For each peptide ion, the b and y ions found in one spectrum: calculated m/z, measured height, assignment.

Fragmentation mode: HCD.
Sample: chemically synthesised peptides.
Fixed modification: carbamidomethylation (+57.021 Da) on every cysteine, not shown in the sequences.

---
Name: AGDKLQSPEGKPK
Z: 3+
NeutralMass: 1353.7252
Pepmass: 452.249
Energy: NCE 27
ms2:
  129.0659: 190  # b2
  147.1128: 41  # y1
  215.1446: 24  # y4^2
  244.0928: 24  # b3
  244.1656: 169  # y2
  307.1689: 165  # b6^2
  328.1923: 999  # y6^2
  350.6848: 142  # b7^2
  371.7083: 186  # y7^2
  399.2112: 25  # b8^2
  429.2820: 320  # y4
  485.2718: 117  # b5
  492.2797: 38  # y9^2
  556.3271: 82  # y10^2
  558.3246: 317  # y5
  613.3304: 300  # b6
  613.8406: 317  # y11^2
  642.3513: 683  # y12^2
  655.3774: 853  # y6
  700.3624: 353  # b7
  742.4094: 221  # y7
  870.4680: 43  # y8

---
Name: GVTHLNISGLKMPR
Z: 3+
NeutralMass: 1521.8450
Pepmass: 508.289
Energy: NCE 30
ms2:
  157.0972: 94  # b2
  175.1190: 116  # y1
  258.1448: 20  # b3
  266.1572: 21  # y4^2
  272.1717: 80  # y2
  351.2100: 20  # y6^2
  394.7260: 76  # y7^2
  403.2122: 143  # y3
  508.2878: 999  # b5
  508.2895: 999  # y9^2
  531.3072: 207  # y4
  564.8315: 250  # y10^2
  622.3307: 111  # b6
  633.3610: 213  # y11^2
  683.8848: 196  # y12^2
  735.4148: 54  # b7
  788.4447: 190  # y7
  879.4683: 28  # b9
  1015.5717: 79  # y9
  1128.6558: 45  # y10

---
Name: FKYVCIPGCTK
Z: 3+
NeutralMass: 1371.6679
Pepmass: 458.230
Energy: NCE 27
ms2:
  147.1128: 14  # y1
  248.1605: 21  # y2
  276.1707: 27  # b2
  281.6363: 350  # y5^2
  349.6702: 76  # b5^2
  406.2122: 3  # b6^2
  408.1911: 45  # y3
  418.1937: 3  # y7^2
  439.2340: 21  # b3
  465.2126: 122  # y4
  538.3024: 38  # b4
  562.2654: 999  # y5
  563.2646: 330  # b9^2
  613.3070: 7  # y10^2
  675.3494: 19  # y6
  698.3331: 188  # b5
  811.4171: 22  # b6
  835.3801: 2  # y7

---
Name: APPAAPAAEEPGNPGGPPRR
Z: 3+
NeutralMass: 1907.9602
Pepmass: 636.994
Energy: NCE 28
ms2:
  169.0972: 142  # b2
  175.1190: 5  # y1
  266.1499: 26  # b3
  337.1870: 48  # b4
  368.7143: 5  # y7^2
  408.2242: 98  # b5
  425.7357: 1  # y8^2
  502.7729: 31  # y10^2
  505.2769: 2  # b6
  567.2941: 16  # y11^2
  631.8154: 9  # y12^2
  667.3340: 11  # y13^2
  702.8525: 9  # y14^2
  736.4213: 2  # y7
  751.3790: 378  # y15^2
  786.8975: 86  # y16^2
  822.4161: 67  # y17^2
  870.9424: 999  # y18^2
  905.4363: 5  # b10
  919.4688: 10  # y19^2
  1004.5385: 11  # y10
  1133.5811: 2  # y11

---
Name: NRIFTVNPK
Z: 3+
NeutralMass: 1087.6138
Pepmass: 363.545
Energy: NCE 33
ms2:
  147.1128: 805  # y1
  244.1656: 999  # y2
  271.1513: 829  # b2
  358.2085: 309  # y3
  384.2354: 559  # b3
  457.2769: 191  # y4
  531.3038: 181  # b4
  558.3246: 246  # y5
  632.3515: 72  # b5

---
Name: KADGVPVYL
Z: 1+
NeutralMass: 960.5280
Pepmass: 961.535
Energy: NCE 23
ms2:
  315.1663: 89  # b3
  471.2562: 999  # b5
  491.2864: 503  # y4
  647.3763: 67  # y6
  667.3774: 276  # b7
  762.4033: 73  # y7
  830.4407: 401  # b8
  833.4404: 60  # y8